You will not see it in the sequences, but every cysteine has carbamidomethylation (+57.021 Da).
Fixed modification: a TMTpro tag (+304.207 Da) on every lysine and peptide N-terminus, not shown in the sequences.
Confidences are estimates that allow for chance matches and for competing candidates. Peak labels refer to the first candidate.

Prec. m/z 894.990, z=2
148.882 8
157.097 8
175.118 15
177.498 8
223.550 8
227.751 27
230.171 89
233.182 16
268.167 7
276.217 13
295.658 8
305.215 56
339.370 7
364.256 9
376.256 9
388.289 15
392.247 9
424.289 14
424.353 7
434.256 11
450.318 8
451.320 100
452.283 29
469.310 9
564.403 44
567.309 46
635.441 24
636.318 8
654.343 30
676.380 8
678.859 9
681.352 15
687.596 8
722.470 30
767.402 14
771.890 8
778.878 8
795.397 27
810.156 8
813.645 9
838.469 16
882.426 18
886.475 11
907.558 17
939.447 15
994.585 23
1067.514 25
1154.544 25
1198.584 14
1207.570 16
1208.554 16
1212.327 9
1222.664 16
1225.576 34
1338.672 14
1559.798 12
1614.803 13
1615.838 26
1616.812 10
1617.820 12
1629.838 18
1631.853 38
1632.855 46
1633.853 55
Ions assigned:
451.32 → y1 +K
564.40 → y2 +I
635.44 → y3 +A
722.47 → y4 +S
907.56 → y6 +GQ
994.59 → y7 +S
1222.66 → y9 +NN
452.28 → b1 +F
567.31 → b2 +D
681.35 → b3 +N
795.40 → b4 +N
882.43 → b5 +S
939.45 → b6 +G
1067.51 → b7 +Q
1154.54 → b8 +S
1225.58 → b9 +A
1338.67 → b10 +I
1207.57 → b9-H2O
1208.55 → b9-NH3
424.29 → a1
767.40 → a4
886.48 → precursor-NH3++
305.22 → intact tag
Suggested sequence: FDNNSGQSAIK
ID confidence: 0.99
Modifications: only the fixed ones; Calculated monoisotopic mass: 1787.9663 Da; Share of listed intensity explained: 49%; Protein: Nuclear receptor corepressor 1 (NCOR1, O75376); Organism: Homo sapiens

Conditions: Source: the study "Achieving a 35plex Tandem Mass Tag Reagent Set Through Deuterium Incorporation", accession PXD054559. Species of origin: Homo sapiens. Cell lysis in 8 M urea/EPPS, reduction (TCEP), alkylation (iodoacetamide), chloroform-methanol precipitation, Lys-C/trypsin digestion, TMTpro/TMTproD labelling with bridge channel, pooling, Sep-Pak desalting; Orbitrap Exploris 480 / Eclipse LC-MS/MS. Sample conditions: material: cells. Peptides were generated by digestion with trypsin. Fragmented by HCD.